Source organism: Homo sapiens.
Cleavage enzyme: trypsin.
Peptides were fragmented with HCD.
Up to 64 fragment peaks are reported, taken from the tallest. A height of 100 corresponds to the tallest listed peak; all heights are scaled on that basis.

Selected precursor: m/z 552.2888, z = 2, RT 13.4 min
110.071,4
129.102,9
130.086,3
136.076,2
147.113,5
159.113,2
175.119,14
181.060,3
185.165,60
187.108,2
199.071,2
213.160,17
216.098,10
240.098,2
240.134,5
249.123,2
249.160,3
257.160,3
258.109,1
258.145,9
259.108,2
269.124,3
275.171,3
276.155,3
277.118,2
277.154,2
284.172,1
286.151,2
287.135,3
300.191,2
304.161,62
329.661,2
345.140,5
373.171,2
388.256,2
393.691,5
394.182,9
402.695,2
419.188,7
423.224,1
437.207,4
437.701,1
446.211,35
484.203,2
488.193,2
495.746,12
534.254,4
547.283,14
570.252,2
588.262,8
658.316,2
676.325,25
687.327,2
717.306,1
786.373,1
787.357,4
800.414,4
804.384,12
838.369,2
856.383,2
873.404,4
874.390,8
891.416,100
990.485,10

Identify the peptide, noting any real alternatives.
- LVSQEKDER: secure, 99%

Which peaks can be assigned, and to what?
891.416 y7
304.161 y2
185.165 a2
446.211 y7^2
676.325 y5
213.160 b2
175.119 y1
547.283 y4
495.746 y8^2
804.384 y6
216.098 int. SQ
990.485 y8
258.145 int. EK
394.182 y6-17^2
874.390 y7-17
419.188 y3
393.691 y6-18^2
240.134 int. EK-18
345.140 int. SQE
873.404 y7-18
787.357 y6-17
800.414 b7
437.207 y7-18^2
287.135 y2-17
658.316 y5-18
300.191 b3
187.108 int. VS
329.661 y5-18^2
402.695 y6^2
286.151 y2-18
373.171 int. EKD
240.098 int. QE-18
159.113 int. VS-28
258.109 int. QE
786.373 y6-18
437.701 y7-17^2

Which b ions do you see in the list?
b2, b3 and b7.